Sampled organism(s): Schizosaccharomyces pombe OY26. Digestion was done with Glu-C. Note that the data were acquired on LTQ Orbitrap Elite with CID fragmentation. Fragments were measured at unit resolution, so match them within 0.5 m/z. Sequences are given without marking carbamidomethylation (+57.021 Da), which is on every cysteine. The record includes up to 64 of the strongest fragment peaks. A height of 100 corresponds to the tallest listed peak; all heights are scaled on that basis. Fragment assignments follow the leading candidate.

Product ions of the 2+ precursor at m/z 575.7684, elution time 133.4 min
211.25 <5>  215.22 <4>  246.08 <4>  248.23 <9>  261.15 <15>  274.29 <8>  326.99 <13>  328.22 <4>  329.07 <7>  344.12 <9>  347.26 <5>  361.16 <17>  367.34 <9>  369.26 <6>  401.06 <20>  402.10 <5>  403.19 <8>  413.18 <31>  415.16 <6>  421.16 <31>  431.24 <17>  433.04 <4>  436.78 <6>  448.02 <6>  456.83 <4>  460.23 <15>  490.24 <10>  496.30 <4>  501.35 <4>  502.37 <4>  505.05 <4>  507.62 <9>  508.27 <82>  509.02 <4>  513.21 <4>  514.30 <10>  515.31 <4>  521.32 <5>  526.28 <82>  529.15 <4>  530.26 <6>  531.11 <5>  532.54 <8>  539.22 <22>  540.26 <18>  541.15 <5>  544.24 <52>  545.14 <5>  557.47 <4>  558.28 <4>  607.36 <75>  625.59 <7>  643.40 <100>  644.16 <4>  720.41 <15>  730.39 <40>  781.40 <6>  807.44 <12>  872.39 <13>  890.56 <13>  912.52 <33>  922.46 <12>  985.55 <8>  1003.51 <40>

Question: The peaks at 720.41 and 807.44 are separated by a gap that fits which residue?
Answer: The step is 87.03; serine (S) has residue mass 87.03 and matches it.

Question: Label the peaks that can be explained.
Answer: 261.15 = y2, 421.16 = y3, 508.27 = y4, 607.36 = y5, 720.41 = y6, 807.44 = y7, 922.46 = y8, 344.12 = b3, 431.24 = b4, 544.24 = b5, 643.40 = b6, 730.39 = b7, 890.56 = b8, 1003.51 = b9, 490.24 = y4-H2O, 211.25 = b2-H2O, 413.18 = b4-H2O, 526.28 = b5-H2O, 872.39 = b8-H2O, 985.55 = b9-H2O, 545.14 = b5 isotope

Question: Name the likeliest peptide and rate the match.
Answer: (+42.01)-SVDSLVSCLE 0.99

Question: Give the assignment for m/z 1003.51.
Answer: The peak at m/z 1003.51 comes from b9, that is, the first 9 residues (SVDSLVSCL), charge 1+.

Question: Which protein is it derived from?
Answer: Putative proline--tRNA ligase C19C7.06 (prs1, O60155), residues 2 to 11.

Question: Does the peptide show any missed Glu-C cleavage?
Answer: No.

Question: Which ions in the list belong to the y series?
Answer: y2, y3, y4, y5, y6, y7 and y8.